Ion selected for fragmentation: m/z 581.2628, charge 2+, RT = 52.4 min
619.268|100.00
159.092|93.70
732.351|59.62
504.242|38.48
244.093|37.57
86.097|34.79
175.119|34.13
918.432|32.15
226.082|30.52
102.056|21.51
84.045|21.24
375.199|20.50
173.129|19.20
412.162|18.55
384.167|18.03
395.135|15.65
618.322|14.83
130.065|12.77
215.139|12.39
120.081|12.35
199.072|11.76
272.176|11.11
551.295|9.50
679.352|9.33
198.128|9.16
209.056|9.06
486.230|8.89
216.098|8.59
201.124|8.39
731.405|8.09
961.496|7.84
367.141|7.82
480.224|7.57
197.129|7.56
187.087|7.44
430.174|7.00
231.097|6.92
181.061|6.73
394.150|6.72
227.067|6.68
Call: ENWLDEAER, very strong, 99%
PTMs: none | Precursor error: +1.1 ppm | Explained intensity: 70% | Cleavages seen: 6 of 8 | Order not shown by the fragments: E1-N2, A7-E8
Assignments: 175.119 = y1 +R, 375.199 = y3 +AE, 504.242 = y4 +E, 619.268 = y5 +D, 732.351 = y6 +L, 918.432 = y7 +W, 244.093 = b2 +EN, 430.174 = b3 +W, 486.230 = y4-H2O, 226.082 = b2-H2O, 227.067 = b2-NH3, 412.162 = b3-H2O, 102.056 = a1, 216.098 = a2, 84.045 = immonium E-H2O, 86.097 = immonium L/I, 159.092 = immonium W

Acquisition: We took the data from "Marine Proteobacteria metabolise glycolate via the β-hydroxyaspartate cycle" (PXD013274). The sample analysed here came from Paracoccus denitrificans PD1222. The sample: strain: PD1222; material: cells; time: mid-exponential phase; extract: SDS lysate, tryptic peptides (SP3). Proteins were cut into peptides with trypsin. MS instrument: Q Exactive.